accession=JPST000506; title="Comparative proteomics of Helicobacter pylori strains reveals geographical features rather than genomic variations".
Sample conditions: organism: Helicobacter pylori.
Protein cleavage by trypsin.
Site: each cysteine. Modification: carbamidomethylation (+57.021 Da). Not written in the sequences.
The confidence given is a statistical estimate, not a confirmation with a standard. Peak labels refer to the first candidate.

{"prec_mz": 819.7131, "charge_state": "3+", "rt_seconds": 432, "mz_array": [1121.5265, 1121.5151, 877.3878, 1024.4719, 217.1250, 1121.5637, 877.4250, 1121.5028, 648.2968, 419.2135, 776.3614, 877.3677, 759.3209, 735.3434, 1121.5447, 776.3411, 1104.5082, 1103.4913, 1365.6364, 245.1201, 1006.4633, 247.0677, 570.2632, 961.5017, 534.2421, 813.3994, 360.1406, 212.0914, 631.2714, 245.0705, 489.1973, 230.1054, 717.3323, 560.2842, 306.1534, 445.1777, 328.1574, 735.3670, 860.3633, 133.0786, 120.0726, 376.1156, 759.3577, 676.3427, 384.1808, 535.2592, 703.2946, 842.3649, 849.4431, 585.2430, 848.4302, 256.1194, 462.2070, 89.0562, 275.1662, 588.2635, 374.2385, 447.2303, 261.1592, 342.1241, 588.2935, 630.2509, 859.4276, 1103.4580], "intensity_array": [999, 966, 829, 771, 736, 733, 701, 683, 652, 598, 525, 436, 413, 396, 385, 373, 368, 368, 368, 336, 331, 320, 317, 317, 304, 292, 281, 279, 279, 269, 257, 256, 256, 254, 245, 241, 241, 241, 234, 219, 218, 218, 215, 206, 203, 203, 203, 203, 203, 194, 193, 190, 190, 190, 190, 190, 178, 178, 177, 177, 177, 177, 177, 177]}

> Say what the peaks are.
275.1662 y2, 376.1156 int(MDE), 384.1808 b4-H2O, 489.1973 int(LMDE), 534.2421 y5, 570.2632 b5-H2O, 631.2714 y6-NH3, 648.2968 y6, 717.3323 b6-H2O, 735.3434 b6, 759.3209 y7-NH3, 776.3614 y7, 848.4302 b7, 860.3633 y8-NH3, 877.3878 y8, 961.5017 b8, 1006.4633 y9-H2O, 1024.4719 y9, 1103.4913 y10-H2O, 1104.5082 y10-NH3, 1121.5265 y10

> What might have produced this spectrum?
#1 ATTQWFILMDEPFTQNDGSQK - 99%

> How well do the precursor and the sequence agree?
The theoretical m/z is 819.7179, which gives an error of -5.8 ppm.

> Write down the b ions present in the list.
b6, b7 and b8.

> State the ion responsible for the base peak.
Ion: y10. m/z: 1121.5265. Corresponds to the last 10 residues (PFTQNDGSQK), charge 1+.

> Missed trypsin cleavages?
Count: 0.